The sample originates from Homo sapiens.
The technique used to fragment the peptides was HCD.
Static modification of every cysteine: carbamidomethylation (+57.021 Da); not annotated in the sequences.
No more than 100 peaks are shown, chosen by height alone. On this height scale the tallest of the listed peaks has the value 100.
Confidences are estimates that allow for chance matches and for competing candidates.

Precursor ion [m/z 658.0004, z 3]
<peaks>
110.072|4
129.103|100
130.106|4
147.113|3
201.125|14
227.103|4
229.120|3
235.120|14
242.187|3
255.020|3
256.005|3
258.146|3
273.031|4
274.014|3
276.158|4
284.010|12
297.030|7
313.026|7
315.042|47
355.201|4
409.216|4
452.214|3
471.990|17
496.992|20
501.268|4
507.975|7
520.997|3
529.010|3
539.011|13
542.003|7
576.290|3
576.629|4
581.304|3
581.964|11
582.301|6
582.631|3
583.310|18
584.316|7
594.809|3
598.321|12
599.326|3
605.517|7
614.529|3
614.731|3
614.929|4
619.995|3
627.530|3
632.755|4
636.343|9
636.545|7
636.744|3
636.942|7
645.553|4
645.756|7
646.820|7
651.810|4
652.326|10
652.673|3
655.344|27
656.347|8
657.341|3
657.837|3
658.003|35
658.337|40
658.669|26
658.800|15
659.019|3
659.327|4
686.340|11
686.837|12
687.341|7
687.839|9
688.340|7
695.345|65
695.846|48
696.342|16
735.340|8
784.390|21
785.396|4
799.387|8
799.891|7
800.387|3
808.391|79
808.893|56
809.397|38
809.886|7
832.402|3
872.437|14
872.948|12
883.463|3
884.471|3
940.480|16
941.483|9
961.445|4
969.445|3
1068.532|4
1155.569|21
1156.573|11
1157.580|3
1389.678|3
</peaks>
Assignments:
147.113: y1 +K
276.158: y2 +E
501.268: y4 +PQ
598.321: y5 +P
655.344: y6 +G
784.390: y7 +E
883.463: y8 +V
940.480: y9 +G
1068.532: y10 +Q
1155.569: y11 +S
646.820: y12²⁺ +H
1389.678: y13 +P
695.345: y13²⁺
808.391: y15²⁺ +PE
872.437: y16²⁺ +K
581.964: y16³⁺
229.120: b2 +DL
583.310: b5 +KPE
409.216: b7²⁺ +PH
594.809: b11²⁺
129.103: y1-H2O
258.146: y2-H2O
581.304: y5-NH3
686.340: y13-H2O²⁺
686.837: y13-NH3²⁺
799.387: y15-H2O²⁺
201.125: a2
652.326: precursor-NH3³⁺
658.003: precursor³⁺
227.103: int PE
235.120: int PH
242.187: int LK
355.201: int KPE
452.214: int PPQE
110.072: imm. H
130.106: y1-H2O isotope
582.301: y16³⁺ isotope
582.631: y16³⁺ 2nd isotope
584.316: b5 isotope
599.326: y5 isotope
656.347: y6 isotope
658.337: precursor³⁺ isotope
658.669: precursor³⁺ 2nd isotope
687.341: y13-NH3²⁺ isotope
687.839: y13-NH3²⁺ 2nd isotope
688.340: y13-NH3²⁺ 3rd isotope
695.846: y13²⁺ isotope
696.342: y13²⁺ 2nd isotope
785.396: y7 isotope
799.891: y15-H2O²⁺ isotope
800.387: y15-H2O²⁺ 2nd isotope
808.893: y15²⁺ isotope
809.397: y15²⁺ 2nd isotope
884.471: y8 isotope
941.483: y9 isotope
1156.573: y11 isotope
1157.580: y11 2nd isotope
Sequence: DLKPEPHSQGVEGPPQEK
Certainty: 99%
Modifications: none
Intensity explained: 74%
Bond coverage: 14 of 17
Organism: Homo sapiens
Measured neutral mass: 1970.979 Da